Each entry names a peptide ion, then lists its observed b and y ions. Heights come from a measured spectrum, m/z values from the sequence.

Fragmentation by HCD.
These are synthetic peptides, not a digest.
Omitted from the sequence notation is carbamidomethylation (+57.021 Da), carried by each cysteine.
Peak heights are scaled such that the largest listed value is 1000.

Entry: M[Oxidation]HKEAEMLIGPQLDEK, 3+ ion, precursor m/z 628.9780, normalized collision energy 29
147.113  332 (y1) | 276.155  113 (y2) | 285.102  39 (b2)
365.193  191 (y6(2+)) | 393.703  135 (y7(2+)) | 437.183  242 (b7(2+))
450.245  48 (y8(2+)) | 493.725  315 (b8(2+)) | 504.266  100 (y4)
550.267  46 (b9(2+)) | 572.308  47 (y10(2+)) | 613.276  42 (b5)
632.325  100 (y5) | 729.378  459 (y6) | 742.319  69 (b6)
786.399  1000 (y7) | 805.389  112 (b14(2+)) | 873.359  217 (b7)
899.483  380 (y8) | 986.443  251 (b8) | 1099.527  87 (b9)

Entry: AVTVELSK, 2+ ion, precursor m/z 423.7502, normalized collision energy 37
147.113  464 (y1) | 171.113  658 (b2) | 234.145  1000 (y2)
272.160  66 (b3) | 347.229  659 (y3) | 476.271  706 (y4)
575.340  278 (y5) | 676.388  785 (y6)

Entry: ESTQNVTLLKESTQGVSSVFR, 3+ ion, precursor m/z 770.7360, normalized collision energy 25
175.119  52 (y1) | 217.082  48 (b2) | 322.187  37 (y2)
421.256  22 (y3) | 440.238  54 (y8(2+)) | 446.188  21 (b4)
490.762  39 (y9(2+)) | 508.288  77 (y4) | 560.231  29 (b5)
595.320  297 (y5) | 598.799  23 (y11(2+)) | 622.330  25 (b11(2+))
659.299  40 (b6) | 662.846  257 (y12(2+)) | 694.388  68 (y6)
716.370  31 (b13(2+)) | 719.388  248 (y13(2+)) | 751.410  445 (y7)
775.930  201 (y14(2+)) | 826.454  1000 (y15(2+)) | 875.989  287 (y16(2+))
879.468  161 (y8) | 933.010  374 (y17(2+)) | 980.516  80 (y9)
997.039  141 (y18(2+)) | 1047.563  111 (y19(2+)) | 1067.548  65 (y10)
1068.545  48 (b20(2+)) | 1196.591  89 (y11)